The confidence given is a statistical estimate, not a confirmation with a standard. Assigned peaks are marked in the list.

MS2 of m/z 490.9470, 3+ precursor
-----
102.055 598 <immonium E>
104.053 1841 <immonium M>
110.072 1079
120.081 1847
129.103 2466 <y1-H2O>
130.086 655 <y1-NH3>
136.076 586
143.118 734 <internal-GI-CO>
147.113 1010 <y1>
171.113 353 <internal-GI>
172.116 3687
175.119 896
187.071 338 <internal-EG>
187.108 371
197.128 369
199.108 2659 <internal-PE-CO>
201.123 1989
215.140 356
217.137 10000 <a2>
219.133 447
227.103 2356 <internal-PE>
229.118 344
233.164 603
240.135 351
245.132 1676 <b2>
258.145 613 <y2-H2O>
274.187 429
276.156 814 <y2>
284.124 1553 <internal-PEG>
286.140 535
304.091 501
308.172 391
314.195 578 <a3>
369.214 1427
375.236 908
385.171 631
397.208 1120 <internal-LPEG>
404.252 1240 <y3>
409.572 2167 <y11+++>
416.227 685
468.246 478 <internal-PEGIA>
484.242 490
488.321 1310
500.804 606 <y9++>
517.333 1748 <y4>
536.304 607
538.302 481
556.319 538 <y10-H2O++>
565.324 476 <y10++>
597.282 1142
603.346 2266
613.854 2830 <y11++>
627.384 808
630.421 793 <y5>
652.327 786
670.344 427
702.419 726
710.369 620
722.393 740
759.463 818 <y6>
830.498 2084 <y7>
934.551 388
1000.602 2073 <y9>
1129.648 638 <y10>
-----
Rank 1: MLPEGIAEIIKEK
How sure: confident, 99%
Chemical formula: C66H115N15O20S
Mass error: +1.9 ppm
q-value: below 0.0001
Protein match: Nicotinate-nucleotide adenylyltransferase (CJ263_00145, A0A223V0F6)
Position in protein: 459-471
Order not fixed by the main ion series: M1-L2, G5-I6

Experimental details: Sample source (organism): Maribacter sp. MAR_2009_72. Sample details: strain: MAR_2009_72 (DSM 29384); material: cells; medium: HaHa_100V with 0.3 g/L casamino acids; treatment: galactose; dose: 2 g/L; time: harvest at OD600 0.25. Digestion was done with trypsin. The spectra come from Q Exactive HF, and fragmentation was by HCD.